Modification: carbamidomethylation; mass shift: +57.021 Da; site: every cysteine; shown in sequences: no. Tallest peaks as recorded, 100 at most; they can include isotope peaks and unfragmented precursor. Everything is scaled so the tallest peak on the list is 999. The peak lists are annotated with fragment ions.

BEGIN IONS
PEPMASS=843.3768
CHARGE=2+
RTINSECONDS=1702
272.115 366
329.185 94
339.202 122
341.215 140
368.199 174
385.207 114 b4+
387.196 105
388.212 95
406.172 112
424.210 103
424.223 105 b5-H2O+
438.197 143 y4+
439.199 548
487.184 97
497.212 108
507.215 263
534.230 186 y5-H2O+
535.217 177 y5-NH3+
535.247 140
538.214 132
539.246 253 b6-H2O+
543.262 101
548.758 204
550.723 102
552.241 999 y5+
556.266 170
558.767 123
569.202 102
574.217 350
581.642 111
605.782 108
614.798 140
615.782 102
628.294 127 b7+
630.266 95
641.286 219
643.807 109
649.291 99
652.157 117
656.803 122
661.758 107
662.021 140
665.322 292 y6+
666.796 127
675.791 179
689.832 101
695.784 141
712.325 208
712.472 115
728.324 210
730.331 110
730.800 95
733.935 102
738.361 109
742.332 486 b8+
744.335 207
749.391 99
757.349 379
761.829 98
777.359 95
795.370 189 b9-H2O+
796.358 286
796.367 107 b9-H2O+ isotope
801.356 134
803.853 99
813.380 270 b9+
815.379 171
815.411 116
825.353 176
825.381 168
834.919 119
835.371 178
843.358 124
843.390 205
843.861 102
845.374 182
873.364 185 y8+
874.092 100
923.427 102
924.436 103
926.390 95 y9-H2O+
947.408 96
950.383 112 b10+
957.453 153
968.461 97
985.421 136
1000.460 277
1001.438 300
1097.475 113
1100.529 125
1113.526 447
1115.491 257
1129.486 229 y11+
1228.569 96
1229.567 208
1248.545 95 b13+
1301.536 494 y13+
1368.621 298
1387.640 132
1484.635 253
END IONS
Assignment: EAALGDANADAINTGNF with a sodium ion in place of a proton (+21.982 Da) (unlocalised), probability 0.90

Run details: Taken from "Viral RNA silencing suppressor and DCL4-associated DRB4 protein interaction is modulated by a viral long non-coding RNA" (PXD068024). The analysed material came from Nicotiana benthamiana. Enzyme used for proteolysis: trypsin.